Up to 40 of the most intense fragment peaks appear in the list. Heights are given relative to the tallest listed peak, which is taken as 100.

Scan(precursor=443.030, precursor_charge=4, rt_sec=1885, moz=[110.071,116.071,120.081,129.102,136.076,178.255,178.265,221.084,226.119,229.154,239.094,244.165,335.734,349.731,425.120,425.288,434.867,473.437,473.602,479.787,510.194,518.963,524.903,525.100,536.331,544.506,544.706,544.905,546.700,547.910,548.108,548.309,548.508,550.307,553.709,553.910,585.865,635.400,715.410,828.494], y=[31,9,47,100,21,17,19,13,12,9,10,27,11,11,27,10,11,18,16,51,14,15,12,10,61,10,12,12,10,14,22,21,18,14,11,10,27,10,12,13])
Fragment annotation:
y2 244.165
y9++ 479.787
y10++ 536.331
y11++ 585.865
y12++ 635.400
b6++ 349.731
y1-H2O 129.102
b2-H2O 226.119
Possible identities:
  DKKKVVISIRGTLSPK - 0.90
Explained intensity: 37%

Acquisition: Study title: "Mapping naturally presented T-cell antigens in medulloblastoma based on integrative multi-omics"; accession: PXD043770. Sample origin: Homo sapiens. Recorded for this sample: material: brain tumor tissue; clinical group: medulloblastoma; extract: HLA class II immunoprecipitation (Tü39 and L243). Take into account that no protease digestion was applied to these peptides. For these measurements the instrument was Orbitrap Fusion Lumos and fragmentation was done by HCD.